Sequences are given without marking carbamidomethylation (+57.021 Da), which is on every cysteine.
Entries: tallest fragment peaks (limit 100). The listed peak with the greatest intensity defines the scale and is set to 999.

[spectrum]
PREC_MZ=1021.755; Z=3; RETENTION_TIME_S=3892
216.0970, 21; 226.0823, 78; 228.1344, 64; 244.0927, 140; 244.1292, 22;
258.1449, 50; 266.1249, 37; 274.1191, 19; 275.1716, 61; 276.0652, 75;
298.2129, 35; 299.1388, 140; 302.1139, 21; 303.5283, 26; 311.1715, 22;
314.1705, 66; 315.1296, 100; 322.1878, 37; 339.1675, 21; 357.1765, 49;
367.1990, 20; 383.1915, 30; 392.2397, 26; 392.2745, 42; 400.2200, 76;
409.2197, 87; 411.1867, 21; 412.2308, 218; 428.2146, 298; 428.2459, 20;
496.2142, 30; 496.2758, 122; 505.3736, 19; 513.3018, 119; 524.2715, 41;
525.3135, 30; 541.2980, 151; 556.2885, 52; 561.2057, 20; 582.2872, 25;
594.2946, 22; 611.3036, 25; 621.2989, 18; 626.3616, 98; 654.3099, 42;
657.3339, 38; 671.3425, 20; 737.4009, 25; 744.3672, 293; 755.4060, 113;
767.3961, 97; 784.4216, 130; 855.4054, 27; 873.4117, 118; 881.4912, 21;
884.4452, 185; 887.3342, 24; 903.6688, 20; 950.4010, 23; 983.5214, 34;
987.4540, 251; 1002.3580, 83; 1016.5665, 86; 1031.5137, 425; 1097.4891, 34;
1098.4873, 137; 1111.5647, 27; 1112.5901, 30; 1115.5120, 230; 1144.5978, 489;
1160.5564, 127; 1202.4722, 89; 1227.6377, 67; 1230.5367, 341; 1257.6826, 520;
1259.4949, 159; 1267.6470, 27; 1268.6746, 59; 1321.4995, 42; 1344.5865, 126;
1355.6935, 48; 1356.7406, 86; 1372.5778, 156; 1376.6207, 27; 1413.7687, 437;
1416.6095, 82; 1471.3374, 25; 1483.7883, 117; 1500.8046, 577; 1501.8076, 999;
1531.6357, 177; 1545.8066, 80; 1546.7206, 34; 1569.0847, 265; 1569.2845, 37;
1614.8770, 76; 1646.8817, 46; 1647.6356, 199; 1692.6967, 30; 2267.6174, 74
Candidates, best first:
1. YYDECRDLSGLCDWDQNESTFSFR - 99%
Mods: only the fixed ones | Intensity explained: 27% | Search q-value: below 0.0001 | Species: Schistosoma mansoni | Measured neutral mass: 3062.243 Da | Stretches of unproven order: Y1-R6, L8-S9, F23-R24
Fragment assignments:
m/z 258.1449: internal LSG
m/z 299.1388: a2
m/z 322.1878: y2
m/z 409.2197: y3
m/z 556.2885: y4
m/z 561.2057: internal DECR
m/z 657.3339: y5
m/z 744.3672: y6
m/z 855.4054: y7-H2O
m/z 873.4117: y7
m/z 887.3342: b6
m/z 987.4540: y8
m/z 1002.3580: b7
m/z 1097.4891: y9-H2O
m/z 1098.4873: y9-NH3
m/z 1115.5120: y9
m/z 1202.4722: b9
m/z 1230.5367: y10
m/z 1259.4949: b10
m/z 1344.5865: a11
m/z 1372.5778: b11
m/z 1416.6095: y11
m/z 1531.6357: y12
m/z 1647.6356: b13
Probable second peptide in the scan: LAENISGVILFEETLHQK (2+, m/z 1021.05): y2 275.1716, b3 314.1705, y3 412.2308, b4 428.2146, y4 525.3135, b5 541.2980, y5 626.3616, y6 755.4060, b8 784.4216, y7 884.4452, y8 1031.5137, y9 1144.5978, y10 1257.6826, y12 1413.7687, y13 1500.8046

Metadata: The sample derives from Schistosoma mansoni. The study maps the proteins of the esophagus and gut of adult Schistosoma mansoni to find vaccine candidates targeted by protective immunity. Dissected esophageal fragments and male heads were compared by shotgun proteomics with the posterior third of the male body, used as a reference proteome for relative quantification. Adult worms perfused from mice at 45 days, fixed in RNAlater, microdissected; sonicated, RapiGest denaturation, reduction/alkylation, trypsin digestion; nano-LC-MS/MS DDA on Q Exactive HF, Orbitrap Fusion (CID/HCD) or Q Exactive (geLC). Recorded for this sample: material: esophageal fragment; time: adult, 45 days after mouse infection. The enzyme used for digestion was trypsin.